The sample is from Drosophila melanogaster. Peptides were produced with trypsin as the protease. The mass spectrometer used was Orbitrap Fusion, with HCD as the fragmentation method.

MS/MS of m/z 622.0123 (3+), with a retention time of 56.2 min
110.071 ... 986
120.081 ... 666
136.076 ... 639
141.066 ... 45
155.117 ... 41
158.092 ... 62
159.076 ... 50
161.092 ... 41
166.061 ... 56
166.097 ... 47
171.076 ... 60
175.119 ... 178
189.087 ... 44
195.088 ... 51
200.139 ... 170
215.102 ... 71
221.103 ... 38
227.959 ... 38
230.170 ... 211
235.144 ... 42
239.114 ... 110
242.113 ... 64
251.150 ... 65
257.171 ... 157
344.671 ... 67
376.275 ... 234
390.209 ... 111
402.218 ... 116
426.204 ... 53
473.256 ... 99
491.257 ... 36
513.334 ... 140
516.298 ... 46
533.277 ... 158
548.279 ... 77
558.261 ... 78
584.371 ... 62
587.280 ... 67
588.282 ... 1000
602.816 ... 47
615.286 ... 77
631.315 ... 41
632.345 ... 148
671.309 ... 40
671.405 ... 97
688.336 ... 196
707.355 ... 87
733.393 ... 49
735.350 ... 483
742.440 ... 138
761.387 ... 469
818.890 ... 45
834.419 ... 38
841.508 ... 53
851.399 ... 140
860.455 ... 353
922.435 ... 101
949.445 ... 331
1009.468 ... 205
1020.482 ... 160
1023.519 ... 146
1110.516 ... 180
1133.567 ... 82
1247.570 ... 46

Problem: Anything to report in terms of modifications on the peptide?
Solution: Yes. Mods: a TMT 6/10/11-plex tag on the N-terminus and a TMT 6/10/11-plex tag on K13.

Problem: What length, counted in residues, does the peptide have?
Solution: Peptide length = 13 residues.

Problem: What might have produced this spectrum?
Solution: (+229.16)-TSDVEVYVASAHK(+229.16) (0.99)

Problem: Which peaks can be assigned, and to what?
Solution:
y1: 376.275
y2: 513.334
y2++: 257.171
y3: 584.371
y4: 671.405
y5: 742.440
y6: 841.508
b3: 533.277
b4: 632.345
b5: 761.387
b6: 860.455
b7: 1023.519
a5: 733.393
imm(H): 110.071
imm(Y): 136.076
cleaved tag: 230.170

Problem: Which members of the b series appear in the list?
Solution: b3, b4, b5, b6 and b7.

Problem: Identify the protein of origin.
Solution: histidine--tRNA ligase (HisRS, Q8IQX8), residues 464 to 476.